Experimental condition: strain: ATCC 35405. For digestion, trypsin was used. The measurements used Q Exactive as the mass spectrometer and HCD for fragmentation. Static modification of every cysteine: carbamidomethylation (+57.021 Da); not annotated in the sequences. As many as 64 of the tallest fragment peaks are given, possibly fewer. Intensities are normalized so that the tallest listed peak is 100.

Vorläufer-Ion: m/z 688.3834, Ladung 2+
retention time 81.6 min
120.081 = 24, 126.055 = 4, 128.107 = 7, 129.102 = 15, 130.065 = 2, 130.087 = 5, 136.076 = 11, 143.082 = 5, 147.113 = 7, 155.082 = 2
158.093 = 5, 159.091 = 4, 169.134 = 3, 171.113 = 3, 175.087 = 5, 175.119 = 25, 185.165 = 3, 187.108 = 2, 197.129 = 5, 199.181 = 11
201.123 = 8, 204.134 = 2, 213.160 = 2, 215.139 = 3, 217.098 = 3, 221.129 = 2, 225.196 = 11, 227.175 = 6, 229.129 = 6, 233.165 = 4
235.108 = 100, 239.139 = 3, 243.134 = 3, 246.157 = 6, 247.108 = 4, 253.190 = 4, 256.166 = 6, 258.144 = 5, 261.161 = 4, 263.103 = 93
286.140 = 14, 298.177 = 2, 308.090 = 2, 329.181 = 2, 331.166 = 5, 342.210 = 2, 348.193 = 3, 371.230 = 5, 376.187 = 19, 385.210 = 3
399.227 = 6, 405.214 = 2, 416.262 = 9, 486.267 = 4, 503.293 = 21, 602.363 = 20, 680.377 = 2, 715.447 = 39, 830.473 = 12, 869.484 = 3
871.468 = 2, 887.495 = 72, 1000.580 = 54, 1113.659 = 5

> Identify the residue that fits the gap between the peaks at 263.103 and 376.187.
Between the peaks lies a gap of 113.084, matching leucine or isoleucine (L/I), for which the residue mass is 113.084.

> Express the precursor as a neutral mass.
Taking the proton mass 1.00728 off the m/z and then multiplying by 2 gives 1374.752 Da.

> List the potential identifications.
DFILGDLVSGIAR, 99%

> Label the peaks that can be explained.
ion	m/z
Imm-F	120.081
y1-NH3	158.093
internal LG	171.113
y1	175.119
internal LV-CO	185.165
internal VS	187.108
internal IL-CO	199.181
internal LV	213.160
internal IL	227.175
y2-NH3	229.129
internal FI-CO	233.165
a2	235.108
y2	246.157
internal SGI	258.144
internal FI	261.161
b2	263.103
internal LGD	286.140
internal SGIA	329.181
y3-NH3	342.210
a3	348.193
b3	376.187
internal GDLV	385.210
internal ILGD	399.227
y4	416.262
y5-NH3	486.267
y5	503.293
y6	602.363
y7	715.447
y8	830.473
y9-H2O	869.484
y9	887.495
y10	1000.580
y11	1113.659

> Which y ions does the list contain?
y1, y2, y4, y5, y6, y7, y8, y9, y10 and y11.

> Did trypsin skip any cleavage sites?
Missed sites: 0.

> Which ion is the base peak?
The signal at m/z 235.108 corresponds to a2, namely the first 2 residues (DF), charge 1+, minus CO.

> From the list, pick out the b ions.
b2 and b3.